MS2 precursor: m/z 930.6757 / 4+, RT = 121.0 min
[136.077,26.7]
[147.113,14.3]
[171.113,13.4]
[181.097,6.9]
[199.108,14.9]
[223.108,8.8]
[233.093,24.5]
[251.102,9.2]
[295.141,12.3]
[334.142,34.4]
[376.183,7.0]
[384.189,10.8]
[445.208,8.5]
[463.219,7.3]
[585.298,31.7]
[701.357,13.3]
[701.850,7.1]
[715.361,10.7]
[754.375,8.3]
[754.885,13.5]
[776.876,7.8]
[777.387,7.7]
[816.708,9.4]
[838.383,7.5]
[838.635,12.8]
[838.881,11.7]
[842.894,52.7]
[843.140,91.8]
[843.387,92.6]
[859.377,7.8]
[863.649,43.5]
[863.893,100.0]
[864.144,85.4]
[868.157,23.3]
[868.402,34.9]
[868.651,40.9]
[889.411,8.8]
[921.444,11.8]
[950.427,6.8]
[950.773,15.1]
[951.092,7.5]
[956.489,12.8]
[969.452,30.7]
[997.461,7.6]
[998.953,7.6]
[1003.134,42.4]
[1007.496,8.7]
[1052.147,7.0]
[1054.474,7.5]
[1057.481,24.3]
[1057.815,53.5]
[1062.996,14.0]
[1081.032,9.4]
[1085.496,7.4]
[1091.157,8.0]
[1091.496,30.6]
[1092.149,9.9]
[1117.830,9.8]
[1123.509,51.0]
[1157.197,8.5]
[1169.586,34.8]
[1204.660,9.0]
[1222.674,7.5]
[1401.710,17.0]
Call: YSTPTYTGGQSESHVQSASEDTVTERVEMSVNDK (prob. 90%)
PTMs: none
Formula: C153H239N43O63S
Calculated mass: 3718.6541 Da
Precursor mass error: +5.3 ppm
Backbone bonds with an ion: 14 of 33
Protein match: tRNA (guanine(27)-N(2))-dimethyltransferase (TRMT1L, Q7Z2T5)
Fragment matches:
- y1, 147.113
- y3, 376.183
- y8, 921.444
- y13 2+, 754.375
- y18 2+, 998.953
- y19 2+, 1062.996
- y22 3+, 816.708
- y26 3+, 950.427
- y27 3+, 969.452
- y28 3+, 1003.134
- y29 3+, 1057.481
- y30 3+, 1091.157
- y31 3+, 1123.509
- y32 3+, 1157.197
- b2, 251.102
- y19-NH3 2+, 1054.474
- b2-H2O, 233.093
- b3-H2O, 334.142
- a2, 223.108
- internal-TPTY, 463.219
- immonium Y, 136.077
- y29 3+ 13C, 1057.815

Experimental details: Derived from Homo sapiens. Proteomes of microdissected cells from formalin-fixed paraffin-embedded human colorectal normal mucosa, adenoma and cancer were compared. The design supports comparison of disease groups across patients, with several runs per patient sample. The sample was digested using trypsin. The technique used to fragment the peptides was HCD.